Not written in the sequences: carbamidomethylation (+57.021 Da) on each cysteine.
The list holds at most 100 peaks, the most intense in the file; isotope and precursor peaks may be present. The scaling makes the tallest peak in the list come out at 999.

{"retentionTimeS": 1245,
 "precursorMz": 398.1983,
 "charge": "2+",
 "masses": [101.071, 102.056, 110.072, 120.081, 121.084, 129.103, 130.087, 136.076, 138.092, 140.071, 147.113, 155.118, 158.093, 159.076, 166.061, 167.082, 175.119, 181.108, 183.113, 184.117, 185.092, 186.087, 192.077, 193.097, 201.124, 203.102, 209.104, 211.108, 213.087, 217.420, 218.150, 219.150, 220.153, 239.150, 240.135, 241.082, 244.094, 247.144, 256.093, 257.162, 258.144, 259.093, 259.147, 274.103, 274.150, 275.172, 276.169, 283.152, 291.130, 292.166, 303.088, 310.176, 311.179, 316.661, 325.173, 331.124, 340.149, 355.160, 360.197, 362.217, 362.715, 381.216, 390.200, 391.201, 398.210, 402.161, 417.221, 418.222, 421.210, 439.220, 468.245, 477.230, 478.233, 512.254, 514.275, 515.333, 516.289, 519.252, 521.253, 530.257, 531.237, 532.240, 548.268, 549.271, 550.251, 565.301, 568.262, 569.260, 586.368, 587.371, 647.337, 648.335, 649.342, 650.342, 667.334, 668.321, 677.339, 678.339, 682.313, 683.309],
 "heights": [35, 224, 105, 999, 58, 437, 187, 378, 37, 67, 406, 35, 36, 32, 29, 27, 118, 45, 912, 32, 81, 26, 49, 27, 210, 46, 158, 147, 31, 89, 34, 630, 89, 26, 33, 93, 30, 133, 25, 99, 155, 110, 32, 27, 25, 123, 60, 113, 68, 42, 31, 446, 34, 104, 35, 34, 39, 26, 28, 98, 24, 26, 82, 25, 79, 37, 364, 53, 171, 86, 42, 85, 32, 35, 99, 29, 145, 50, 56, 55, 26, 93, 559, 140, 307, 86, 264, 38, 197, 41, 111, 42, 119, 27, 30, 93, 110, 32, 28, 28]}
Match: ETPSYAK (prob. 0.98)
Matched intensity: 25%
Bonds covered: 5 of 6
Protein: SH3 and multiple ankyrin repeat domains protein 3 (SHANK3, Q9BYB0)
Location: 423-429
Organism: Homo sapiens
Order not fixed by the main ion series: E1-T2
Identified fragments:
102.056 → a1
129.103 → y1-18
130.087 → y1-17
136.076 → imm(Y)
147.113 → y1
201.124 → y2-17
203.102 → a2
213.087 → b2-18
218.150 → y2
274.150 → y5-18(2+)
283.152 → y5(2+)
381.216 → y3
468.245 → y4
548.268 → y5-17
549.271 → y5-17 isotope
565.301 → y5

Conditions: In terms of species, the sample is from Homo sapiens. Conditions of this sample: material: brain tissue; clinical group: idiopathic Parkinson's disease. Protease used: trypsin. Fragmentation: HCD; instrument: Q Exactive HF.